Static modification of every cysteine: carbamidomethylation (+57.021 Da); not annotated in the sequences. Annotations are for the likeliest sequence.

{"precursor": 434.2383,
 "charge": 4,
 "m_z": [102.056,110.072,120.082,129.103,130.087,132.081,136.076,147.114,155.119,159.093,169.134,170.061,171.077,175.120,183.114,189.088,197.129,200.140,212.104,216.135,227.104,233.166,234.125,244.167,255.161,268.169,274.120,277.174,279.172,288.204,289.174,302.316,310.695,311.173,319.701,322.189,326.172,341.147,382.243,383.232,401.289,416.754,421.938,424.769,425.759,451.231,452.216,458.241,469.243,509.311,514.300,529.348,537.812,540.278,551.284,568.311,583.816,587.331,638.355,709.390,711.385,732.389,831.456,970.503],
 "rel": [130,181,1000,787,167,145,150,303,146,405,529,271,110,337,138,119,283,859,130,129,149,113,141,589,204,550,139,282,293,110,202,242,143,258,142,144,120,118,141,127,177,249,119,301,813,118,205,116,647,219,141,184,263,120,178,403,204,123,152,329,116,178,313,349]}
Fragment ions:
  147.114 y1
  509.311 y4
  255.161 y4++
  638.355 y5
  709.390 y6
  970.503 y8
  583.816 y10++
  469.243 b4
  568.311 b5
  129.103 y1-H2O
  130.087 y1-NH3
  322.189 b3-H2O
  451.231 b4-H2O
  452.216 b4-NH3
  551.284 b5-NH3
  540.278 b10-NH3++
  311.173 int(PVN)
  326.172 int(PEV)
  341.147 int(NPE)
  458.241 int(PVNF)
  102.056 imm E
  120.082 imm F
Top candidate: KNPEVPVNFAEFSKK, 0.98
PTMs: none | Calculated mass: 1732.9148 Da | Precursor error: +5.3 ppm | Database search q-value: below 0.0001

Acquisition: organism=Bos taurus. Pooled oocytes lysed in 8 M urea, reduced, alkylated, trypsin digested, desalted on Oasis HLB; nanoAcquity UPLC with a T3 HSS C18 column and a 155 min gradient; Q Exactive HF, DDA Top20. Conditions of this sample: material: in vitro matured oocytes (pool of 200). Protein digestion was performed with trypsin.